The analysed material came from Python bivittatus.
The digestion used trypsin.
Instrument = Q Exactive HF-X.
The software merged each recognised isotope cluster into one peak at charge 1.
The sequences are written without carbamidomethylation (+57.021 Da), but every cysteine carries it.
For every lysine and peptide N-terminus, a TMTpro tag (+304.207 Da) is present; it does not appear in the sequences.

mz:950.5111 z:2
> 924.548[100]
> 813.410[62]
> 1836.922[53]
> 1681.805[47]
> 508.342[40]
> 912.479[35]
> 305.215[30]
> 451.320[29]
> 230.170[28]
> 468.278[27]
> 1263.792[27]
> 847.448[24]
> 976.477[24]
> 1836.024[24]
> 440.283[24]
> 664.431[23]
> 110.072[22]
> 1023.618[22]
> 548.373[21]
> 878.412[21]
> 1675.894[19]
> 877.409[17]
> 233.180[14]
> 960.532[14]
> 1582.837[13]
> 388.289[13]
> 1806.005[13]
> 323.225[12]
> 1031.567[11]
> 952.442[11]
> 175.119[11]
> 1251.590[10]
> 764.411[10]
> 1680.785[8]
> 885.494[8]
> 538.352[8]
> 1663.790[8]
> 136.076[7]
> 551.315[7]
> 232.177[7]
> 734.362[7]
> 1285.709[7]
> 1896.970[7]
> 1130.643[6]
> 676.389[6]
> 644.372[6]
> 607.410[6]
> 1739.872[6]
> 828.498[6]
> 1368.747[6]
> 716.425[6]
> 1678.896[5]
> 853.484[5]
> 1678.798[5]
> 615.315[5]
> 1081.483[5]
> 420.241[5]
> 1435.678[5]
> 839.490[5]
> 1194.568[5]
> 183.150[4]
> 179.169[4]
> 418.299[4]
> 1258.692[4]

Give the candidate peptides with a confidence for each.
YM[+15.9949]FDVPYGVGK
Certainty: very high, 99%
Competing matches: none

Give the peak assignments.
136.08	immonium Y
305.22	intact tag
440.28	a(1)
451.32	y(1)
468.28	b(1)
508.34	y(2)
551.32	b(2)-CH4SO
607.41	y(3)
615.32	b(2)
664.43	y(4)
813.41	b(4)-CH4SO
877.41	b(4)
912.48	b(5)-CH4SO
924.55	y(6)
976.48	b(5)
1023.62	y(7)
1285.71	y(9)
1368.75	y(10)-CH4SO

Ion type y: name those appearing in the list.
y1, y2, y3, y4, y6, y7 and y9.

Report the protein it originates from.
Dehydrogenase/reductase SDR family member 1 (DHRS1, A0A9F5J3D4), residues 160 to 170.